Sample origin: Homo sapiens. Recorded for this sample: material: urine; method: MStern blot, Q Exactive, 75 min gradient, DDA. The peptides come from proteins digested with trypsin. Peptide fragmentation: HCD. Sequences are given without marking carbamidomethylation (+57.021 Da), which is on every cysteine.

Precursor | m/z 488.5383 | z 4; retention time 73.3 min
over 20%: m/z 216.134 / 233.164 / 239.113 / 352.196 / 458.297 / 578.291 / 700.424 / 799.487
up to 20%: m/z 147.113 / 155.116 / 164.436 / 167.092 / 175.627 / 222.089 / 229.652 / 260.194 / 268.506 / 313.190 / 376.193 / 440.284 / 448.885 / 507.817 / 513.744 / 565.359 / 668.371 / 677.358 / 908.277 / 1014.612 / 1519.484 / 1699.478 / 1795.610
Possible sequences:
1. THLPEVFLSKVLEPTLK, probability 99%
PTMs: none; Formula: C92H151N21O25; Theoretical neutral mass: 1950.1190 Da; Mass error: +2.6 ppm; From protein: Vitamin D-binding protein (GC, P02774); Residues whose order the peaks leave open: T1-H2, P4-E5, F7-L8, S9-K10, L12-E13, P14-T15
Annotation: 147.113 [y1]; 216.134 [internal SK]; 229.652 [y4++]; 239.113 [b2]; 260.194 [y2]; 352.196 [b3]; 440.284 [y4-H2O]; 458.297 [y4]; 507.817 [y9++]; 578.291 [b5]; 677.358 [b6]; 700.424 [y6]; 799.487 [y7]; 1014.612 [y9]